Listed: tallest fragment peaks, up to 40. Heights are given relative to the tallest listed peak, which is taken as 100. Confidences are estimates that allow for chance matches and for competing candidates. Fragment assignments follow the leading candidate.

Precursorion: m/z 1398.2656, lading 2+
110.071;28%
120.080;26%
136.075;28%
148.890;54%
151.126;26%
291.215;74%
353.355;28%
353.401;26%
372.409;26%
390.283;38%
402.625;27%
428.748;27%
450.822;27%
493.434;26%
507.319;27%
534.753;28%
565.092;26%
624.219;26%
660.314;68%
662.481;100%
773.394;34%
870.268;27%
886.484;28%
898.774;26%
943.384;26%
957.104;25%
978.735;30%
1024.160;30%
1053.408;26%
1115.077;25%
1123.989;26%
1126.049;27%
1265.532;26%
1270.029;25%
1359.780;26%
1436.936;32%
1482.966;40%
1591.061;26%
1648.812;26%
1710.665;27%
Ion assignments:
  291.215 y1
  390.283 y2
  662.481 y3
  660.314 b5
  773.394 b6
  886.484 b7
Likeliest peptide: (+144.10)-MGPTELLIEMEDWK(+144.10)GDK(+144.10)VK(+144.10) (0.90)
Elemental formula: C114[13C]12H207N27[15N]4O35S2; Intensity explained: 26%; Protein: Fibrinogen beta chain (FGB, P02675); Position in protein: 335-353; Species: Homo sapiens

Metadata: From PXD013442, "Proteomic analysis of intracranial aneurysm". Source organism: Homo sapiens. Sample details: material: brain vessel tissue; groups in itraq mix: control and three intracranial aneurysm subgroups (pooled). For digestion, trypsin was used. How were the spectra acquired? On LTQ Orbitrap, using HCD.